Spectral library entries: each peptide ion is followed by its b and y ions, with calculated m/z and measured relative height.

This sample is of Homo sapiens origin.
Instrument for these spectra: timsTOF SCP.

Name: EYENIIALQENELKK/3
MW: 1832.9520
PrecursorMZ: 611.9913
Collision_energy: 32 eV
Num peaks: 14
316.192 78 y5++
501.285 69 y8++
536.199 57 b4
536.803 87 y9++
593.346 57 y10++
649.888 59 y11++
706.909 72 y12++
760.420 40 y6
771.430 59 y13++
833.404 54 b7
852.962 64 y14++
888.479 100 y7
1072.600 43 y9
1185.684 28 y10

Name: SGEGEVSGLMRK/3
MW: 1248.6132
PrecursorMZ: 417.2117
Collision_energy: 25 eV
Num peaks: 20
147.113 6 y1
274.103 79 b3
274.173 100 y4++
303.214 58 y2
331.125 88 b4
346.200 66 y6++
395.734 64 y7++
434.254 91 y3
460.255 88 y8++
488.766 88 y9++
547.338 59 y4
553.287 55 y10++
559.236 28 b6
581.798 16 y11++
604.360 61 y5
691.392 99 y6
703.289 64 b8
790.460 17 y7
919.503 63 y8
976.524 62 y9

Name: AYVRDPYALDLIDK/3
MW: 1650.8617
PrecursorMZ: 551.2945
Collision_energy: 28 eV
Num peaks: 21
262.140 71 y2
358.713 100 y6++
375.224 78 y3
433.214 81 b7++
488.308 63 y4
490.277 52 b4
524.290 71 y9++
582.788 71 b10++
603.335 60 y5
605.304 45 b5
659.854 77 y11++
702.357 40 b6
709.388 61 y12++
716.419 45 y6
787.456 51 y7
790.920 61 y13++
865.420 29 b7
936.457 53 b8
1047.572 32 y9
1049.542 36 b9
1164.568 61 b10

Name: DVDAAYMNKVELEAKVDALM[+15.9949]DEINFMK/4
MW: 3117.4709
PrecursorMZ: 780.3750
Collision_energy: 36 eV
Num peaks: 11
330.130 98 b3
401.167 83 b4
472.204 56 b5
522.230 93 y8++
539.265 36 y4
635.267 54 b6
652.349 69 y5
766.308 20 b7
839.411 79 b15++
981.977 100 b18++
1038.520 31 b19++

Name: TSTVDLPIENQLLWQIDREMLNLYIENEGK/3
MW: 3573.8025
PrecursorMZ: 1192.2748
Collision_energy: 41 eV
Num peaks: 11
290.135 79 b3
447.220 77 y4
504.230 63 b5
617.314 48 b6
714.367 75 b7
827.451 100 b8
1076.031 22 y17++
1079.537 82 y9
1192.621 100 y10
1431.229 78 y23++
1479.755 88 y24++